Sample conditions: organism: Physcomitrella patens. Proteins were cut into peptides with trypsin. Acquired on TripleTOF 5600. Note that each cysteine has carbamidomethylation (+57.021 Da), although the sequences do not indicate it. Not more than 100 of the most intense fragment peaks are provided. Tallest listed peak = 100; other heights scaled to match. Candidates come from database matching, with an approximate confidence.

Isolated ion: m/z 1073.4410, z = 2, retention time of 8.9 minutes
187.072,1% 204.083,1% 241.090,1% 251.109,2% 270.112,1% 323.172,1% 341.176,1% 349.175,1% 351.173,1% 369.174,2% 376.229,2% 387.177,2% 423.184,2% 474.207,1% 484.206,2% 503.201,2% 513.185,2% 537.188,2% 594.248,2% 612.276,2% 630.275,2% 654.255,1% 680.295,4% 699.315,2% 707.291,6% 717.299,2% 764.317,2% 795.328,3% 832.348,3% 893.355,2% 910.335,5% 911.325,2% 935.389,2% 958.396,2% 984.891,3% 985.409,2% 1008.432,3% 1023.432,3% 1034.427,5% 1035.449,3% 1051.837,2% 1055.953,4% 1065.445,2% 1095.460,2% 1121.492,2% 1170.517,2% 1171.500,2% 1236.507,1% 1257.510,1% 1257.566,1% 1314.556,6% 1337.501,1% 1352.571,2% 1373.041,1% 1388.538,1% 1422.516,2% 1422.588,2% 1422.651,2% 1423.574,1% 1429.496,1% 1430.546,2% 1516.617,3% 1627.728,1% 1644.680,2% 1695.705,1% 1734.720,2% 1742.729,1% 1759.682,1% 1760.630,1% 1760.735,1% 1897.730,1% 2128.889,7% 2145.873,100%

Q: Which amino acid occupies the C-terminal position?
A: Lysine, symbol K.

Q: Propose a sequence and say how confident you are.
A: EGTVDQSDGSFLDDEQM[Oxidation]EK (confidence 99%)

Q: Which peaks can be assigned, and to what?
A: 423.184 -> y3, 680.295 -> y5, 795.328 -> y6, 910.335 -> y7, 1023.432 -> y8, 1170.517 -> y9, 1257.510 -> y10, 1314.556 -> y11, 1516.617 -> y13, 1644.680 -> y14, 1759.682 -> y15, 187.072 -> b2, 630.275 -> b6, 717.299 -> b7, 832.348 -> b8, 1695.705 -> y15-CH4SO, 270.112 -> b3-H2O, 369.174 -> b4-H2O, 484.206 -> b5-H2O, 2145.873 -> p

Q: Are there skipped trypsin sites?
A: No missed cleavages.

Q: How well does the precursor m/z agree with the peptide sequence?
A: From the calculated m/z, 1073.4419, an error of -0.8 ppm follows.